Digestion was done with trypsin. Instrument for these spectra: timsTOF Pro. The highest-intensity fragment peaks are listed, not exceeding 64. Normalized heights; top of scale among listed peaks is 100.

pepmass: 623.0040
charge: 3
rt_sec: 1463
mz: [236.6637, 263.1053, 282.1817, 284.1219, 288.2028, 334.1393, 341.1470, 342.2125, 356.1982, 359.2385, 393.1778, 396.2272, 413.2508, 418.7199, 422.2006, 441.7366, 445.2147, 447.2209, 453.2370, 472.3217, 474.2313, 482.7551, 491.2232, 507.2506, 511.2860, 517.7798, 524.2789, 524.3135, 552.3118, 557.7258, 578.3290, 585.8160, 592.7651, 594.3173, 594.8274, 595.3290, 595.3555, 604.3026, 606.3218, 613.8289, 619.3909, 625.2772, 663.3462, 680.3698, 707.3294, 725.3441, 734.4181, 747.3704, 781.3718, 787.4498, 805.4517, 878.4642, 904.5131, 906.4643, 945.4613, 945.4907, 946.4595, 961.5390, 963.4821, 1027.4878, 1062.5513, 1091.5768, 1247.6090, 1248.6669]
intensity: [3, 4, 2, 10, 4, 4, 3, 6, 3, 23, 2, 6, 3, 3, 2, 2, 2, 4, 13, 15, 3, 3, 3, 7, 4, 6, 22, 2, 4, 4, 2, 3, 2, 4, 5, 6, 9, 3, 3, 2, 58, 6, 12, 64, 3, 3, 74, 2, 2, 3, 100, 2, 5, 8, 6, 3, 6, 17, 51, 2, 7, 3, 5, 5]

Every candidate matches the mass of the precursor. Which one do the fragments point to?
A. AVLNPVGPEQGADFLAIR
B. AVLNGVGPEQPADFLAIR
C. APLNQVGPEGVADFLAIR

Best fit: C
How many b and y ions match? 8 for A, 8 for B and 17 for C.

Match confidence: near certain
Peaks accounted for: {"288.2028": "y(2)", "359.2385": "y(3)", "472.3217": "y(4)", "236.6637": "y(4)++", "619.3909": "y(5)", "734.4181": "y(6)", "805.4517": "y(7)", "904.5131": "y(8)", "961.5390": "y(9)", "594.3173": "y(11)++", "282.1817": "b(3)", "396.2272": "b(4)", "524.2789": "b(5)", "680.3698": "b(7)", "906.4643": "b(9)", "963.4821": "b(10)", "1062.5513": "b(11)", "342.2125": "y(3)-NH3", "787.4498": "y(7)-H2O", "585.8160": "y(11)-NH3++", "613.8289": "y(12)-H2O++", "507.2506": "b(5)-NH3", "606.3218": "b(6)-NH3", "663.3462": "b(7)-NH3", "945.4613": "b(10)-H2O", "946.4595": "b(10)-NH3", "878.4642": "a(9)", "284.1219": "int. GPE", "334.1393": "int. ADF", "447.2209": "int. ADFL", "552.3118": "int. PLNQV"}